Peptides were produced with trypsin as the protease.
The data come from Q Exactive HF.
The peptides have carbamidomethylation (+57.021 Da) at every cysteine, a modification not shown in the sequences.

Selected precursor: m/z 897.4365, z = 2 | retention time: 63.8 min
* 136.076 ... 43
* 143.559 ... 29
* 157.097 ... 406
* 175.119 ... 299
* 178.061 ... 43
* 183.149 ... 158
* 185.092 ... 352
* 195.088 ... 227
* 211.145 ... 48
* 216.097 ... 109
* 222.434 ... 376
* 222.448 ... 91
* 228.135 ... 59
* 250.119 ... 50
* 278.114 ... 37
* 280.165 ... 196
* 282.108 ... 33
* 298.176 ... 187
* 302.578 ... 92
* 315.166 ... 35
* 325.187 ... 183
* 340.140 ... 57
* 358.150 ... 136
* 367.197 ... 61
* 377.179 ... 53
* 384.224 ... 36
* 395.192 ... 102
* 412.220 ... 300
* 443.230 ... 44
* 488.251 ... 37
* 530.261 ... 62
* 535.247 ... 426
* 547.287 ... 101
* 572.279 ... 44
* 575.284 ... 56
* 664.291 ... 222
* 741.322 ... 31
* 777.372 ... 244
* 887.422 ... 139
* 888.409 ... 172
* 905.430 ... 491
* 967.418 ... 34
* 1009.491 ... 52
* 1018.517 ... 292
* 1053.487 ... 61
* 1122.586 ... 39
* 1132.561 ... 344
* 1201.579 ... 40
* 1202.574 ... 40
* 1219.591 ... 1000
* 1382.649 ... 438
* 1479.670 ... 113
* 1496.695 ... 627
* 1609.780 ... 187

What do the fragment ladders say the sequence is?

Precursor: m/z 897.4365; charge: 2+; neutral mass: 1792.858 Da.

y ladder (C-terminus first), start = water + proton (19.018):
y1 175.119: +156.101 = R
y3 377.179: +202.060 = a gap that may be A + M, or D + S (this step gives no order)
y5 535.247: +158.068 = a gap that may be A + S, or G + T (this step gives no order)
y6 664.291: +129.044 = E
y7 777.372: +113.081 = L/I
y8 905.430: +128.058 = Q
y9 1018.517: +113.087 = L/I
y10 1132.561: +114.044 = N
y11 1219.591: +87.030 = S
y12 1382.649: +163.058 = Y
y13 1496.695: +114.046 = N
y14 1609.780: +113.085 = L/I
Intact peptide (MH+) less the final y ion: 184.09 = a gap that may be P + S (this step gives no order)

The b-ion series, read from the N-terminus, with a start of 1.007 (one proton):
b2 185.092: +184.085 = a gap that may be P + S (this step gives no order)
b3 298.176: +113.084 = L/I
b4 412.220: +114.044 = N
b5 575.284: +163.064 = Y

Combined: (184.085 Da)LNYSNLQLE(158.068 Da)(202.060 Da)R. These steps give only the mass of each gap. L = Leu or Ile.

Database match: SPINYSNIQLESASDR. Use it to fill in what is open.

184.085: SP, 184.085 by calculation
158.068: SA, 158.069 by calculation
202.060: SD, 202.059 by calculation
Total: 1792.859 Da calculated, 1792.858 Da from the precursor.

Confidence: firm, 99%
Interpreted peaks:
1219.591  y11
1496.695  y13
905.430  y8
1382.649  y12
535.247  y5
157.097  a2
185.092  b2
1132.561  y10
412.220  b4
175.119  y1
1018.517  y9
777.372  y7
664.291  y6
280.165  b3-H2O
298.176  b3
1609.780  y14
325.187  internal PIN
888.409  y8-NH3
183.149  internal PI-CO
887.422  y8-H2O
1479.670  y13-NH3
395.192  b4-NH3
547.287  a5
228.135  internal IN
575.284  b5
377.179  y3
250.119  internal NY-CO
211.145  internal PI
136.076  Imm-Y
1202.574  y11-NH3
1201.579  y11-H2O
278.114  internal NY
488.251  internal PINY
384.224  a4
315.166  internal SNI